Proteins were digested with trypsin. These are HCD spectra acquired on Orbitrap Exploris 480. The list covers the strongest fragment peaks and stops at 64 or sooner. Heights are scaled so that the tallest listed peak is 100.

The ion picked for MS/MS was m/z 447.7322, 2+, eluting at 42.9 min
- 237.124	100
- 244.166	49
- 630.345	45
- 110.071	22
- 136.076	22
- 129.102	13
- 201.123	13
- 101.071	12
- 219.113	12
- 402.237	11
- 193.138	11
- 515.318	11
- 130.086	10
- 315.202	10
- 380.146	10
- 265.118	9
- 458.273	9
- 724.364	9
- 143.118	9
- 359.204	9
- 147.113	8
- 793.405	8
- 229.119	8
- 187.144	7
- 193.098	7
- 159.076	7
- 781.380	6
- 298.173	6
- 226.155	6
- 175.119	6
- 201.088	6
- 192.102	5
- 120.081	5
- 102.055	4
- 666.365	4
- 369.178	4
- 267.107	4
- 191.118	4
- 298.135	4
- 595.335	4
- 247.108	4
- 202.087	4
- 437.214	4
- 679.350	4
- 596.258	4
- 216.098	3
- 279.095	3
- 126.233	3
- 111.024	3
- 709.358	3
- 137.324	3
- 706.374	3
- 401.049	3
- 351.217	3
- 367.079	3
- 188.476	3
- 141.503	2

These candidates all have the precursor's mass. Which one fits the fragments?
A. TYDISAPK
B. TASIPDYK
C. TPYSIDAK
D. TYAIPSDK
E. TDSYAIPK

The answer is TYDISAPK, option A. The b and y ions that match come to 9 for A, 2 for B, 2 for C, 4 for D and 3 for E.

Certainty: 0.99
Identified fragments:
y1-H2O	129.10
y1-NH3	130.09
imm. Y	136.08
y1	147.11
int(SA)	159.08
int(IS)	201.12
y2-H2O	226.16
int(DI)	229.12
a2	237.12
y2	244.17
b2-H2O	247.11
b2	265.12
int(YD)	279.10
y3-NH3	298.17
y3	315.20
b3	380.15
y4	402.24
y5	515.32
y6	630.35
y7	793.41